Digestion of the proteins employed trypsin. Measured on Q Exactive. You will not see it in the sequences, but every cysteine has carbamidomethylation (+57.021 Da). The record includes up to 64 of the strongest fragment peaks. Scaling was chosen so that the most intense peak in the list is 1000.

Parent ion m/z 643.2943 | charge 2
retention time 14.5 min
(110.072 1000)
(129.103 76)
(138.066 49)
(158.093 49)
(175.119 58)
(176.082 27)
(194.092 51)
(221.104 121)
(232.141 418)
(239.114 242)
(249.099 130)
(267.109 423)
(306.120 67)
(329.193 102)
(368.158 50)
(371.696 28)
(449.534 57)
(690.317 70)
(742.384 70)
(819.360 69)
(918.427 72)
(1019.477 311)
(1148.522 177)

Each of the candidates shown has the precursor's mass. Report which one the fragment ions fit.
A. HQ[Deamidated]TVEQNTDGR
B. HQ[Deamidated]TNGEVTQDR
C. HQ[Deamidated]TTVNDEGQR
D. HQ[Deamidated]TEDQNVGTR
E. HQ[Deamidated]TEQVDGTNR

A. In terms of matched b and y ions, the counts are 9 for A, 6 for B, 6 for C, 6 for D and 6 for E.

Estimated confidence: very strong
Assignments: 175.119 y1+ | 232.141 y2+ | 690.317 y6+ | 819.360 y7+ | 918.427 y8+ | 1019.477 y9+ | 1148.522 y10+ | 267.109 b2+ | 368.158 b3+ | 158.093 y1-NH3+ | 249.099 b2-H2O+ | 239.114 a2+ | 110.072 H immonium